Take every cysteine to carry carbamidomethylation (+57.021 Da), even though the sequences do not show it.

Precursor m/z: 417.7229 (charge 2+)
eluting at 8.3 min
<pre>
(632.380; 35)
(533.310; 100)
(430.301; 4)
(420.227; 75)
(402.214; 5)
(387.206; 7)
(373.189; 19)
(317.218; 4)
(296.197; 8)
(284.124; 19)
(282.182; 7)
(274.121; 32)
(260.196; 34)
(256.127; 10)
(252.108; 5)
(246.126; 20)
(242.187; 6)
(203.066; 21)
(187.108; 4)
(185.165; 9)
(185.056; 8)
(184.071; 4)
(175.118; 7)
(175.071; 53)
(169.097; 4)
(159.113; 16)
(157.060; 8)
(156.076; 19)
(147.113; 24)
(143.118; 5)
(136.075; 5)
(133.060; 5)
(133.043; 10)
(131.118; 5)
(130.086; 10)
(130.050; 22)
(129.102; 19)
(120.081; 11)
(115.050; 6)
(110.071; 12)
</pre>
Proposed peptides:
#1 DSVICLK [0.99]
Formula: C35H63N9O12S
Error: -0.5 ppm
Intensity explained: 77%
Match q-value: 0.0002
Neutral mass: 833.431 Da
Peak identities: 147.11 [y1], 260.20 [y2], 420.23 [y3], 533.31 [y4], 632.38 [y5], 203.07 [b2], 129.10 [y1-H2O], 130.09 [y1-NH3], 242.19 [y2-H2O], 402.21 [y3-H2O], 185.06 [b2-H2O], 284.12 [b3-H2O], 175.07 [a2], 159.11 [int. SV-CO], 169.10 [int. SV-H2O], 187.11 [int. SV], 246.13 [int. IC-CO], 274.12 [int. IC], 373.19 [int. VIC], 387.21 [int. ICL], 133.04 [Imm-C(cam)]

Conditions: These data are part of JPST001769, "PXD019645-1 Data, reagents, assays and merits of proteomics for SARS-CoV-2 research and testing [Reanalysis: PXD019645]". Proteins were subjected to digestion with trypsin. The peptides were measured on Orbitrap Fusion Lumos.